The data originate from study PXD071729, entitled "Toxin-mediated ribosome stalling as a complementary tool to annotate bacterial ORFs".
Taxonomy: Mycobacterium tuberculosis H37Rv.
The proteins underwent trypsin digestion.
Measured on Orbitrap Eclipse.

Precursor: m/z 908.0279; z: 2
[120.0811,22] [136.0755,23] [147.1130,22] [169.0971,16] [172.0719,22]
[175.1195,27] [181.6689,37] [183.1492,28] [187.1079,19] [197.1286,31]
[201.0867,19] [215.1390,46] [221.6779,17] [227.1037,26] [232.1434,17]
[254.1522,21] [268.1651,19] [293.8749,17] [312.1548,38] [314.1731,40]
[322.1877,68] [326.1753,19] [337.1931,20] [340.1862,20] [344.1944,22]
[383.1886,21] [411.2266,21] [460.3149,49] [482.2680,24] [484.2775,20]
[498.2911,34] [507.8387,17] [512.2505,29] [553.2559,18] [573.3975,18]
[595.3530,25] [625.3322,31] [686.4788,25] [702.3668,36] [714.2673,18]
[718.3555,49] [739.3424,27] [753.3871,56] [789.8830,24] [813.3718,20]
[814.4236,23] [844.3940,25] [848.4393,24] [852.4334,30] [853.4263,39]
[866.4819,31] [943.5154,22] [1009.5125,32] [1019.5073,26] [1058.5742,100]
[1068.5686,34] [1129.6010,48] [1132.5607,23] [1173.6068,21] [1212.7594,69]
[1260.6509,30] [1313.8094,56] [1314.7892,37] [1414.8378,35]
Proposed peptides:
1. ELSATTGQDLLLITVLK (90%)
PTMs: none; Mass error: +0.6 ppm; Protein: Hypoxanthine-guanine phosphoribosyltransferase (hpt, P9WHQ9); Location: 50-66; Organism: Mycobacterium tuberculosis; Precursor neutral mass: 1814.041 Da; Order taken from the database: E1-A4, G7-L11, T14-L16
Interpreted peaks:
  147.1130 y1
  460.3149 y4
  573.3975 y5
  686.4788 y6
  1212.7594 y11
  1313.8094 y12
  1414.8378 y13
  312.1548 b3-H2O
  383.1886 b4-H2O
  215.1390 a2
Probably mixed in: EALLAVPGSAAQIQLMAPLDESSVIAK/3 at m/z 908.16, with b2 201.0867, b3 314.1731, b5 498.2911, y8 848.4393, y10 1058.5742, y12 1260.6509